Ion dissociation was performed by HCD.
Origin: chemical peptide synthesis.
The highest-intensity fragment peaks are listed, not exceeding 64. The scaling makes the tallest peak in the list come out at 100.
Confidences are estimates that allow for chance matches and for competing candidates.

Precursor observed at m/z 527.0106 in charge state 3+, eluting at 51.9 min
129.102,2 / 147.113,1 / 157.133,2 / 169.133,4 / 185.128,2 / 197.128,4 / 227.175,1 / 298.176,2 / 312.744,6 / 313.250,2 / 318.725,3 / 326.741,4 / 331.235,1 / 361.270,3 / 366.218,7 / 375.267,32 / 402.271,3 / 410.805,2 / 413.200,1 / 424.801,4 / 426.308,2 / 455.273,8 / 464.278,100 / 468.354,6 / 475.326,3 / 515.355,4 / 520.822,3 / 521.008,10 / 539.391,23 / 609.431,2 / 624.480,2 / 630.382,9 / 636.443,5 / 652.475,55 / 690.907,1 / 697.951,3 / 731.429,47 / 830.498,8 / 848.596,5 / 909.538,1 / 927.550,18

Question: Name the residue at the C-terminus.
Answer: Lysine [K].

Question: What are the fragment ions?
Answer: 147.113 -> y1, 331.235 -> y3, 402.271 -> y4, 515.355 -> y5, 630.382 -> y6, 731.429 -> y7, 366.218 -> y7^2, 830.498 -> y8, 927.550 -> y9, 464.278 -> y9^2, 520.822 -> y10^2, 697.951 -> y13^2, 185.128 -> b2, 426.308 -> b4, 539.391 -> b5, 652.475 -> b6, 326.741 -> b6^2, 375.267 -> b7^2, 848.596 -> b8, 424.801 -> b8^2, 475.326 -> b9^2, 129.102 -> y1-18, 909.538 -> y9-18, 455.273 -> y9-18^2, 157.133 -> a2, 624.480 -> a6, 521.008 -> parent-18^3, 169.133 -> PV-28 internal, 197.128 -> PV internal, 227.175 -> IL internal, 298.176 -> PVT internal, 413.200 -> PVTD internal, 468.354 -> LKIL internal

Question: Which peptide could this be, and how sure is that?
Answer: ALKILIPVTDLAAIK
Estimated confidence: very strong

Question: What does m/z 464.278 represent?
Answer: That's y9^2 at m/z 464.278, in other words the last 9 residues (PVTDLAAIK), charge 2+.

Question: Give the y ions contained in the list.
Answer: y1, y3, y4, y5, y6, y7, y8, y9, y10 and y13.

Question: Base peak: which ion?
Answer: What appears at m/z 464.278 is y9^2, namely the last 9 residues (PVTDLAAIK), charge 2+.

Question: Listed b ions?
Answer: b2, b4, b5, b6, b7, b8 and b9.